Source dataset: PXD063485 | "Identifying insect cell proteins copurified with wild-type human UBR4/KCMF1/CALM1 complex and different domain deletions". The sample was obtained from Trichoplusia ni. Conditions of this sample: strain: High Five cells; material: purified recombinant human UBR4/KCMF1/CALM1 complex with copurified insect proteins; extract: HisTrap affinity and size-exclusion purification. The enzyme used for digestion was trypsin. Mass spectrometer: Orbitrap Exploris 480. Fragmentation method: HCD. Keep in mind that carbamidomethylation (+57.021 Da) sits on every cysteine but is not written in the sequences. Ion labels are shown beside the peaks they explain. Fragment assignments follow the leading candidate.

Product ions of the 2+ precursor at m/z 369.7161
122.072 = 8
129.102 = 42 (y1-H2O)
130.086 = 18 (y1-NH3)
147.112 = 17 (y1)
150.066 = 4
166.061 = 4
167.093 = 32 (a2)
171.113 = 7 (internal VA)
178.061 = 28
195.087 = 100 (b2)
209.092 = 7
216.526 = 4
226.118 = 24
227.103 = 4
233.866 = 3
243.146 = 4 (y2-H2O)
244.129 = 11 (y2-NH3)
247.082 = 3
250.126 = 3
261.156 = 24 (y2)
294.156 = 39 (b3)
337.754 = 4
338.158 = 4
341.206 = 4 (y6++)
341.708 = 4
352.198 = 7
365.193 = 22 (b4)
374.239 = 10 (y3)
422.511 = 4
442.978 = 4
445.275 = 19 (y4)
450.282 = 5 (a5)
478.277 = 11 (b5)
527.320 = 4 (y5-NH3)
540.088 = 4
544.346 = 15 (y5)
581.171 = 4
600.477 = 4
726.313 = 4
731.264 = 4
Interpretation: GHVALNK
Estimated confidence: very high, 99%
Runners-up: -
Elemental formula: C32H55N11O9
Theoretical neutral mass: 737.4184 Da
Precursor mass error: -1.0 ppm
Bonds covered: 6 of 6
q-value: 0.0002
Precursor neutral mass: 737.418 Da